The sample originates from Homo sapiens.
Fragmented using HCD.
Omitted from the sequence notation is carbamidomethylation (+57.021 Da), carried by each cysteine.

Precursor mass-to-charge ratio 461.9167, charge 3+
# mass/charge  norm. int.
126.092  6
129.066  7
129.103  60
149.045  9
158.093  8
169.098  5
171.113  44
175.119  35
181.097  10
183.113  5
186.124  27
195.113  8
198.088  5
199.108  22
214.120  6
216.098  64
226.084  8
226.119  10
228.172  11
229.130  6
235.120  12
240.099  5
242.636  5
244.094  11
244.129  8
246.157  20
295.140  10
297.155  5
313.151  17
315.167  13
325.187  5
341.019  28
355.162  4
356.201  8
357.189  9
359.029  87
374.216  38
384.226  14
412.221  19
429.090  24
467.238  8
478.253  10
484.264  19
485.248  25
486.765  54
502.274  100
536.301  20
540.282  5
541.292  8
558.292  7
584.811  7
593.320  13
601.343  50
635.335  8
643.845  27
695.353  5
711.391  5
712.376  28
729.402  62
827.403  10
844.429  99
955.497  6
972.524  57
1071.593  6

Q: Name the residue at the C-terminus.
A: The residue is arginine (R).

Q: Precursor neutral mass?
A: 1382.728 Da, which is the difference m/z − 1.00728 multiplied by 3.

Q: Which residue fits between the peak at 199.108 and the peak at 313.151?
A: Gap of 114.043 observed, consistent with residue mass 114.043 for asparagine (N).

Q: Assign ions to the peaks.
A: 175.12 (y1+), 246.16 (y2+), 374.22 (y3+), 502.27 (y4+), 601.34 (y5+), 729.40 (y6+), 844.43 (y7+), 972.52 (y8+), 486.77 (y8++), 1071.59 (y9+), 536.30 (y9++), 593.32 (y10++), 643.85 (y11++), 199.11 (b2+), 313.15 (b3+), 412.22 (b4+), 158.09 (y1-NH3+), 229.13 (y2-NH3+), 357.19 (y3-NH3+), 484.26 (y4-H2O+), 485.25 (y4-NH3+), 712.38 (y6-NH3+), 827.40 (y7-NH3+), 955.50 (y8-NH3+), 478.25 (y8-NH3++), 584.81 (y10-NH3++), 635.34 (y11-NH3++), 181.10 (b2-H2O+), 295.14 (b3-H2O+), 171.11 (a2+), 384.23 (a4+), 186.12 (internal-NV-CO), 198.09 (internal-TN-H2O), 214.12 (internal-NV), 216.10 (internal-TN), 228.17 (internal-VK), 244.09 (internal-DQ), 244.13 (internal-KD), 297.16 (internal-TNV-H2O), 315.17 (internal-TNV)

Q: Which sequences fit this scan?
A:
1) PTNVKDQVQQAR | 0.99